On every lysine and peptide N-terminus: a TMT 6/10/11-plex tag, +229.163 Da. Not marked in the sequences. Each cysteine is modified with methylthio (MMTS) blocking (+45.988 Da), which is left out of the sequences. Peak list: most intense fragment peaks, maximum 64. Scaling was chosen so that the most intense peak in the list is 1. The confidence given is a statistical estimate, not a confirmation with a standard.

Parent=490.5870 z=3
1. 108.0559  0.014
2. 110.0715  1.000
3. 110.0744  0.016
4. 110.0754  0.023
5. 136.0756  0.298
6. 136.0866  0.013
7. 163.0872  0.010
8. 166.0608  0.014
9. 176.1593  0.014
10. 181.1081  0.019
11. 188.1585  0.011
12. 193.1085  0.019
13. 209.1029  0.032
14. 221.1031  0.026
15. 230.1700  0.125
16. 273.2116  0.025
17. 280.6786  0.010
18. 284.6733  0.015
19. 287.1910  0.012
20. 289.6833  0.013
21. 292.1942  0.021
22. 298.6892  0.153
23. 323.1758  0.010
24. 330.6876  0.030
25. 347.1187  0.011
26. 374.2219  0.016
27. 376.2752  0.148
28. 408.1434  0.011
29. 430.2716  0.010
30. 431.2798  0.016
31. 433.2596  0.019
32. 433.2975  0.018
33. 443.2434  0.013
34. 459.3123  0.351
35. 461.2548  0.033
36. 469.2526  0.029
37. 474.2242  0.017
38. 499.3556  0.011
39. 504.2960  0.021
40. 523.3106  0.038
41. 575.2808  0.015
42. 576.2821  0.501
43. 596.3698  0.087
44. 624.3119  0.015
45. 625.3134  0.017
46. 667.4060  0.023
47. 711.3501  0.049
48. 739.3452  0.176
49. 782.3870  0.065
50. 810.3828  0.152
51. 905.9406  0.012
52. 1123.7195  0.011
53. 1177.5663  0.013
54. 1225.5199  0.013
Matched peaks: y1 +K = 376.2752 | y2 +M(ox) = 523.3106 | y3^2 +H = 330.6876 | b1 +G = 287.1910 | b2 +S = 374.2219 | b3 +S = 461.2548 | b4 +D = 576.2821 | b5 +Y = 739.3452 | b6 +A = 810.3828 | b7^2 +H = 474.2242 | y2-CH4SO = 459.3123 | y3-CH4SO = 596.3698 | y3-CH4SO^2 = 298.6892 | y4-CH4SO = 667.4060 | b3-H2O = 443.2434 | a3 = 433.2596 | a5 = 711.3501 | a6 = 782.3870 | prec-CH4SO^3 = 469.2526 | int(AH-CO) = 181.1081 | int(AH) = 209.1029 | imm H = 110.0715 | imm Y = 136.0756 | whole tag = 230.1700
Top hit: GSSDYAHM(ox)K 0.99
Mods: oxidation on M8; Bonds covered: 8 of 8; From protein: Nebulette (NEBL, A0A5F9D632); Position in protein: 136-144; Taxon: Oryctolagus cuniculus; Measured neutral mass: 1468.739 Da; Order taken from the database: none

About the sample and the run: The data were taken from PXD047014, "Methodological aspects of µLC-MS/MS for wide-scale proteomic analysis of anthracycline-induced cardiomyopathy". Taxon: Oryctolagus cuniculus. The sample: strain: New Zealand White; material: left ventricular myocardium; tmt channels: daunorubicin-treated and saline control, 3 animals each. Proteins were cut into peptides with trypsin. Recorded with HCD fragmentation (instrument: Q Exactive).